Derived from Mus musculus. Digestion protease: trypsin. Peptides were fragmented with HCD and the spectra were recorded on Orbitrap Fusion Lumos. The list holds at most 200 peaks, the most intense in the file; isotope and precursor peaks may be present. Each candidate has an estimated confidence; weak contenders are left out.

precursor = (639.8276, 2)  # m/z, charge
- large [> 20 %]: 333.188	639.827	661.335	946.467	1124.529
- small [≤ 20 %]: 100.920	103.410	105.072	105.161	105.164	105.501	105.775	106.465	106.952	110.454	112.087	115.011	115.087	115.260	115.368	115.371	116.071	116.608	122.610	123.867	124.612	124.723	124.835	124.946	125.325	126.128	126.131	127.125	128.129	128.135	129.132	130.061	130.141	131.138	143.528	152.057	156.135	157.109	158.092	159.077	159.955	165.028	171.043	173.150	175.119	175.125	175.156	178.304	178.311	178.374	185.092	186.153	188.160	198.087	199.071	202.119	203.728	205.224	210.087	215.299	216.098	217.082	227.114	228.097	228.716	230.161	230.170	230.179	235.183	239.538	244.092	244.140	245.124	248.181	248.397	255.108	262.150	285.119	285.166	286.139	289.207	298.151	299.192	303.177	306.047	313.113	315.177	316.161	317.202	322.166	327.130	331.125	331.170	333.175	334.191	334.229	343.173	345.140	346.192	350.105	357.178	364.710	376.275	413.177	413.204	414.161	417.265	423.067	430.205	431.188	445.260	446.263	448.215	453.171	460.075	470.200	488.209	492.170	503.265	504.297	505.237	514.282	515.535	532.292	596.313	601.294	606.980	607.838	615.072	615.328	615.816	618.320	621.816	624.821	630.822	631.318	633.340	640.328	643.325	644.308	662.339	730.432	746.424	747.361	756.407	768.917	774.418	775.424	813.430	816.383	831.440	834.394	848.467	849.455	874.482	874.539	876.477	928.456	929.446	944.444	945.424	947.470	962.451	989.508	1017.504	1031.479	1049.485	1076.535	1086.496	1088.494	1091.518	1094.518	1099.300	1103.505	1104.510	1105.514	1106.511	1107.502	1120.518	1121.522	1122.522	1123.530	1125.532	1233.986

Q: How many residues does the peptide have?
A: Residue count: 9.

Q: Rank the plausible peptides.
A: [TMT6plex]-RC[Carbamidomethyl]DIGDASR (90%)

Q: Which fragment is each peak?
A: immonium R-NH3 = 112.09, tag reporter = 126.13, tag reporter = 126.13, tag reporter = 127.13, tag reporter = 128.13, tag reporter = 128.14, tag reporter = 129.13, tag reporter = 130.14, tag reporter = 131.14, y1-H2O = 157.11, y1-NH3 = 158.09, internal AS = 159.08, y1 = 175.12, y4-NH3 2+ = 216.10, cleaved tag = 230.17, internal GDA = 244.09, y2-H2O = 244.14, y2-NH3 = 245.12, y2 = 262.15, internal DIG = 286.14, y3-H2O = 315.18, y3-NH3 = 316.16, internal GDAS = 331.13, y3 = 333.19, y3 M+1 = 334.19, internal IGDA = 357.18, y4-H2O = 430.21, y4-NH3 = 431.19, y4 = 448.22, y5-NH3 = 488.21, y5 = 505.24, y6-NH3 = 601.29, y6 = 618.32, precursor-H2O 2+ = 630.82, precursor-H2O 2+ M+1 = 631.32, a3 = 633.34, precursor 2+ = 639.83, precursor 2+ M+1 = 640.33, b3-H2O = 643.33, b3-NH3 = 644.31, b3 = 661.34, b3 M+1 = 662.34, b4-H2O = 756.41, b4 = 774.42, b4 M+1 = 775.42, b5-H2O = 813.43, b5 = 831.44, b6-H2O = 928.46, b6-NH3 = 929.45, b6 = 946.47, b6 M+1 = 947.47, a7 = 989.51, b7 = 1017.50, a8 = 1076.54, b8 = 1104.51, b8 M+1 = 1105.51